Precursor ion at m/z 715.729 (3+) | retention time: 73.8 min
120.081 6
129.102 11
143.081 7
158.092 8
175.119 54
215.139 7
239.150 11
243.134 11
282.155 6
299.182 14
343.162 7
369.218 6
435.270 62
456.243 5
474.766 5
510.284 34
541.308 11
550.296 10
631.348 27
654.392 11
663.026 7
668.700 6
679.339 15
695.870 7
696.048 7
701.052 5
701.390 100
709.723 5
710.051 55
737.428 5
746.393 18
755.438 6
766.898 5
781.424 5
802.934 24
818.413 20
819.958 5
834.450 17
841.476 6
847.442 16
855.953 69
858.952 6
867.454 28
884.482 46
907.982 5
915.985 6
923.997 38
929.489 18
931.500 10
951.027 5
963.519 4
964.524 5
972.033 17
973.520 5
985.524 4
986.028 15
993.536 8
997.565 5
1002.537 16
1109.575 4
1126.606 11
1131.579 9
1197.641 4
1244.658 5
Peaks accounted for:
175.119,y1 +R
435.270,y3 +FL
550.296,y4 +D
679.339,y5 +E
474.766,y7++ +IR
510.284,y8++ +A
631.348,y10++ +LE
695.870,y11++ +E
746.393,y12++ +T
802.934,y13++ +L
867.454,y14++ +E
923.997,y15++ +L
143.081,b1 +[Carbamyl]-V
299.182,b2 +R
541.308,b4 +LE
654.392,b5 +L
755.438,b6 +T
884.482,b7 +E
997.565,b8 +L
1126.606,b9 +E
1197.641,b10 +A
855.953,b14++
929.489,b15++ +F
986.028,b16++ +L
158.092,y1-NH3
818.413,y6-NH3
931.500,y7-NH3
1002.537,y8-NH3
1131.579,y9-NH3
1244.658,y10-NH3
993.536,y16-NH3++
282.155,b2-NH3
737.428,b6-H2O
369.218,b6-H2O++
1109.575,b9-NH3
847.442,b14-NH3++
709.723,p-H2O+++
710.051,p-NH3+++
215.139,int(LT)
243.134,int(LE)
120.081,imm(F)
Match: [Carbamyl]-VRLELTELEAIREDFLR
Probability correct: 99%
Modifications: carbamylation on the N-terminus; Chemical formula: C94H157N27O30; Backbone bonds with an ion: 15 of 16; Protein: TBC1 domain family member 2B (TBC1D2B, Q9UPU7); Protein positions: 928-944; Species: Homo sapiens; Measured neutral mass: 2144.165 Da; Stretches of unproven order: I11-R12

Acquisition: Biological source: Homo sapiens. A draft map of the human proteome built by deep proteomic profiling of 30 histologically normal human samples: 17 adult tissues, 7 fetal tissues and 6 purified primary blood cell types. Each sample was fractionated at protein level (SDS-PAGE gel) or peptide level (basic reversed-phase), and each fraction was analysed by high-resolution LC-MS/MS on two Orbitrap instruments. Sample conditions: clinical group: histologically normal; time: fetal; material: testis; extract: basic reversed-phase peptide fractionation; method: basic reversed-phase fractionation, LTQ Orbitrap Elite; fraction: 26. The peptides result from digestion with trypsin. Peptide fragmentation: HCD.